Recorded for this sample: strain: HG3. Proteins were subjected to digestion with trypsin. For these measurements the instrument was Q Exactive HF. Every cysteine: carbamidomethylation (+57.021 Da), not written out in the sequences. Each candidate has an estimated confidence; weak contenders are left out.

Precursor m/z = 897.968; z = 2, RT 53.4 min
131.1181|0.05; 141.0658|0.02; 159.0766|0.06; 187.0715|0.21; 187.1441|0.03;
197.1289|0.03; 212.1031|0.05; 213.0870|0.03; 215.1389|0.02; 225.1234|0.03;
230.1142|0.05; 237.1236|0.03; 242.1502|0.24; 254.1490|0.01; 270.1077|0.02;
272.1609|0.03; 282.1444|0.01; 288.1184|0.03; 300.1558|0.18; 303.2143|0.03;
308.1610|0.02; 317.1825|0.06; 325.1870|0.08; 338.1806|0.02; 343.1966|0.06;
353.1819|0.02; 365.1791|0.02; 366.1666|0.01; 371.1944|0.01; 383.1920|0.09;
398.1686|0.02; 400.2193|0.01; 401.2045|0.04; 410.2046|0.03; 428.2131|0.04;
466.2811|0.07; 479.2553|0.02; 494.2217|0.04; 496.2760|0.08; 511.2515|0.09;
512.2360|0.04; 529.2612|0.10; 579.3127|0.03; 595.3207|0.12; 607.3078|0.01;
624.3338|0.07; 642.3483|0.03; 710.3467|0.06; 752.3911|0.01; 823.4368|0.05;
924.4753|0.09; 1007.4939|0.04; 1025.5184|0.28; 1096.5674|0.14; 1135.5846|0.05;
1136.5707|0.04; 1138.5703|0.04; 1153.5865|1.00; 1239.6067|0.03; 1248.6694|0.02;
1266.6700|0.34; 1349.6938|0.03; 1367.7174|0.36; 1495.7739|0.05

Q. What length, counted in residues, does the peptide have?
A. 16 amino acid residues.

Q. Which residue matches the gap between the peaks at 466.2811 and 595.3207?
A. The gap is 129.0396, which matches glutamate (E), residue mass 129.0426.

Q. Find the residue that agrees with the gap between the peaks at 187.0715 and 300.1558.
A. The gap equals 113.0843 and corresponds to leucine or isoleucine (L/I), which has a residue mass of 113.0841.

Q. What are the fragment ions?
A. y10 1153.5865, y12 1367.7174, y11 1266.6700, y8 1025.5184, int(LQ) 242.1502, b2 187.0715, b3 300.1558, y9 1096.5674, y4 595.3207, b5 529.2612, b5-H2O 511.2515, y7 924.4753, int(LQT-H2O) 325.1870, b6-H2O 624.3338, y3 466.2811, y5 710.3467, int(LQT) 343.1966, a2 159.0766, int(QT-H2O) 212.1031, y10-H2O 1135.5846, int(QT) 230.1142, y6 823.4368, y13 1495.7739, y10-NH3 1136.5707, b4 428.2131, b5-NH3 512.2360, y2 303.2143, a3 272.1609, b6 642.3483, int(TI-CO) 187.1441, y12-H2O 1349.6938, int(TI-H2O) 197.1289, b4-H2O 410.2046, int(TI) 215.1389, int(ELQ-H2O) 353.1819, y11-H2O 1248.6694, b3-H2O 282.1444, a4 400.2193, b8-H2O 752.3911, int(ELQ) 371.1944

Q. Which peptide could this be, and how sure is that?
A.
1) GELQTIGATTLDEYRK (prob. 99%)